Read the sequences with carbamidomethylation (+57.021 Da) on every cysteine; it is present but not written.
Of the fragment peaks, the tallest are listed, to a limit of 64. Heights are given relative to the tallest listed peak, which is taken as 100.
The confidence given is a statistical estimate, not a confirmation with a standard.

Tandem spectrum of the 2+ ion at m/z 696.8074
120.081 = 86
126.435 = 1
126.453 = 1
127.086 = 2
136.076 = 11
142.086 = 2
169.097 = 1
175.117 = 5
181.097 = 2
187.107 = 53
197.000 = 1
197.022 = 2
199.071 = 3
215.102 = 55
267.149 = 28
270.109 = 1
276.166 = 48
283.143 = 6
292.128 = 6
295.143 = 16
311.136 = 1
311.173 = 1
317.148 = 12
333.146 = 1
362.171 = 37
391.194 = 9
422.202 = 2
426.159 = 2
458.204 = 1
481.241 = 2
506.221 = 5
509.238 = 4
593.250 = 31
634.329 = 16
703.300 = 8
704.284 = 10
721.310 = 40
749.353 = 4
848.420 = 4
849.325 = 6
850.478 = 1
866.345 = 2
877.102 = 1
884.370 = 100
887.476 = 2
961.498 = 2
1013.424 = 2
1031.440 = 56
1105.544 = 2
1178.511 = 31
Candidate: DVFFYQSDDTR 99%
Molecular formula: C62H85N15O22
Calculated mass: 1391.5994 Da
Precursor mass error: +0.6 ppm
Explained intensity: 90%
Bonds covered: 9 of 10
Protein match: Tubulin gamma chain (SMACR_06124, A0A8S9A4Q2)
Residues: 49-59
Species: Sordaria macrospora
Residues the ladder does not order: D1-V2
Matched peaks: 120.081 is immonium F, 136.076 is immonium Y, 175.117 is y1, 187.107 is a2, 215.102 is b2, 267.149 is int(FF-CO), 276.166 is y2, 283.143 is int(FY-CO), 292.128 is int(YQ), 295.143 is int(FF), 311.136 is int(FY), 362.171 is b3, 391.194 is y3, 458.204 is int(FFY), 481.241 is a4, 506.221 is y4, 509.238 is b4, 593.250 is y5, 703.300 is y6-H2O, 704.284 is y6-NH3, 721.310 is y6, 884.370 is y7, 1013.424 is y8-H2O, 1031.440 is y8, 1178.511 is y9

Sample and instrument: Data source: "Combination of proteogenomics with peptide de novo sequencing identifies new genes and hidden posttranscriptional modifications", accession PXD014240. The material is from Sordaria macrospora. Sample details: strain: R19027 (wild type); genotype: wild type; genome: PRJNA391581; material: mycelium; time: 7 days; medium: BMM liquid medium; method: trypsin digestion, pH 8. Cleavage enzyme: trypsin.